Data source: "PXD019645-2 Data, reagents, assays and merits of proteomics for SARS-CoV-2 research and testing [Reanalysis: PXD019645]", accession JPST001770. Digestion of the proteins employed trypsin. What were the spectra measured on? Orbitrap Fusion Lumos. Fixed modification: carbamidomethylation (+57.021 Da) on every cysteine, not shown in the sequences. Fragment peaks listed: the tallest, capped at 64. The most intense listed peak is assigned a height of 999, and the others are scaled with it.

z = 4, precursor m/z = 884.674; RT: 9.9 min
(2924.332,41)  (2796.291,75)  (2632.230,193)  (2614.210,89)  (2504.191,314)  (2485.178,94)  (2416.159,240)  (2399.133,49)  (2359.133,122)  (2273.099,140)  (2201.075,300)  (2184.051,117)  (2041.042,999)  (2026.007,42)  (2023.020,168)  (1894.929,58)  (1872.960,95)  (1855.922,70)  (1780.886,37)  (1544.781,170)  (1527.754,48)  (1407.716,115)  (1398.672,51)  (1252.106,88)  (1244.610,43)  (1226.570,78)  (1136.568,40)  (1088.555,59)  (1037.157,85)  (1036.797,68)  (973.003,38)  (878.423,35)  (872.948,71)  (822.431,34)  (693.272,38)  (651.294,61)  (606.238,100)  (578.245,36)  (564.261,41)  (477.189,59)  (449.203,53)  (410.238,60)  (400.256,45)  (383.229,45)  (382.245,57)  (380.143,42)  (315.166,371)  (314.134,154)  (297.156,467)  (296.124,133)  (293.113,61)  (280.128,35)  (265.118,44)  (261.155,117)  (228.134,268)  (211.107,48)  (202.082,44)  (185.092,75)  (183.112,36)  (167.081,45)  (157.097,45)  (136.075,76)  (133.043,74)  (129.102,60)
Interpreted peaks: 129.102 -> y1-H2O; 133.043 -> C(cam) immonium; 136.075 -> Y immonium; 157.097 -> internal-PS-CO; 167.081 -> internal-PS-H2O; 185.092 -> internal-PS; 202.082 -> internal-NS; 211.107 -> b2-NH3; 228.134 -> b2; 261.155 -> y2; 265.118 -> internal-EY-CO; 293.113 -> internal-EY; 296.124 -> internal-PSE-H2O; 297.156 -> b3-H2O; 314.134 -> internal-PSE; 315.166 -> b3; 380.143 -> internal-SEY; 410.238 -> b4-H2O; 564.261 -> y5; 606.238 -> internal-PSEYE; 651.294 -> y6; 693.272 -> internal-PSEYES; 822.431 -> y14 2+; 872.948 -> y15 2+; 878.423 -> y8; 1088.555 -> y10; 1136.568 -> y20 2+; 1252.106 -> y23 2+; 1407.716 -> y12; 1527.754 -> y13-NH3; 1544.781 -> y13; 1855.922 -> y16-NH3; 1872.960 -> y16; 2023.020 -> y18-H2O; 2041.042 -> y18; 2184.051 -> y19-NH3; 2201.075 -> y19; 2359.133 -> y21; 2399.133 -> y22-NH3; 2416.159 -> y22; 2485.178 -> y23-H2O; 2614.210 -> y24-H2O; 2632.230 -> y24; 2924.332 -> y26
Best candidate: LNSLPSEYESGSACPAQTVHYRPINLSSSENK
ID confidence: secure, 99%
Other candidates: -
Modifications: only the fixed ones
Calculated mass: 3534.6685 Da
Intensity explained: 80%
Backbone bonds with an ion: 20 of 31
Measured neutral mass: 3534.667 Da
Residues whose order the peaks leave open: L1-N2, L4-S6, E7-Y8, P15-A16, Y21-R22, P23-I24, N25-L26, S28-E30, N31-K32